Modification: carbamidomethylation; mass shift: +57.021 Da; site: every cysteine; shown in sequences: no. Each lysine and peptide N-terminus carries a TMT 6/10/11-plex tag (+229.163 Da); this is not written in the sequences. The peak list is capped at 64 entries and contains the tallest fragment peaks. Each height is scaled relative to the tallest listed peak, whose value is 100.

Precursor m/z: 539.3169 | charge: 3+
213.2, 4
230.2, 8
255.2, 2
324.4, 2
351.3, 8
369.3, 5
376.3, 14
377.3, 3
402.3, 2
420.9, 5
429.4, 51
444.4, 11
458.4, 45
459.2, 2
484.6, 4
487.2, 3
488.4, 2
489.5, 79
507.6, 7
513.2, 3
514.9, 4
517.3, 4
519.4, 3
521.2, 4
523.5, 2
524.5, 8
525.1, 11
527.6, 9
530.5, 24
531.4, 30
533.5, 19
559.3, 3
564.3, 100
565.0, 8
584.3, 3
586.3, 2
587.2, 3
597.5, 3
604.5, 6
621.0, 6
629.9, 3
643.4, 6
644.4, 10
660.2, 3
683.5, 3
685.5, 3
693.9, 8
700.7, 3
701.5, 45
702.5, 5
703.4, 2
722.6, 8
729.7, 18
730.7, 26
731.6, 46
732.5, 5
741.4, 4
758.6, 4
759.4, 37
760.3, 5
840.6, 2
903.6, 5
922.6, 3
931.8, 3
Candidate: TAELDRPDIK
Posterior probability: 0.99
Other possibilities: none close
PTMs: only the fixed ones; Chemical formula: C65[13C]8H124N16[15N]2O22; Calculated mass: 1614.9347 Da; Precursor error: -3.6 ppm; Backbone bonds with an ion: 9 of 9; Protein: Nebulette (Nebl, Q0II04); Precursor neutral mass: 1614.929 Da; Cleavage: one end was not made by the enzyme; Order taken from the database: none
Annotation:
213.2, 4 = ?
230.2, 8 = ?
255.2, 2 = ?
324.4, 2 = ?
351.3, 8 = y4++
369.3, 5 = ?
376.3, 14 = y1
377.3, 3 = y1 M+1
402.3, 2 = b2
420.9, 5 = ?
429.4, 51 = y5++
444.4, 11 = ?
458.4, 45 = b6++
459.2, 2 = ?
484.6, 4 = ?
487.2, 3 = ?
488.4, 2 = ?
489.5, 79 = y2
507.6, 7 = ?
513.2, 3 = ?
514.9, 4 = ?
517.3, 4 = ?
519.4, 3 = ?
521.2, 4 = ?
523.5, 2 = ?
524.5, 8 = ?
525.1, 11 = ?
527.6, 9 = ?
530.5, 24 = ?
531.4, 30 = b3
533.5, 19 = prec-H2O+++
559.3, 3 = ?
564.3, 100 = b8++
565.0, 8 = ?
584.3, 3 = ?
586.3, 2 = ?
587.2, 3 = ?
597.5, 3 = ?
604.5, 6 = y3
621.0, 6 = b9++
629.9, 3 = ?
643.4, 6 = y9++
644.4, 10 = b4
660.2, 3 = ?
683.5, 3 = y4-H2O
685.5, 3 = ?
693.9, 8 = ?
700.7, 3 = ?
701.5, 45 = y4
702.5, 5 = y4 M+1
703.4, 2 = ?
722.6, 8 = ?
729.7, 18 = ?
730.7, 26 = ?
731.6, 46 = ?
732.5, 5 = ?
741.4, 4 = ?
758.6, 4 = ?
759.4, 37 = b5
760.3, 5 = b5 M+1
840.6, 2 = ?
903.6, 5 = ?
922.6, 3 = ?
931.8, 3 = ?

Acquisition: Sample organism: Mus musculus. Recorded for this sample: strain: Diversity Outbred; material: heart; mixed in run: 10 mice of ages 6, 12 and 18 months, both sexes. The protease used was trypsin. Data were collected with CID fragmentation on Orbitrap Fusion. Fragment tolerance: 0.5 m/z.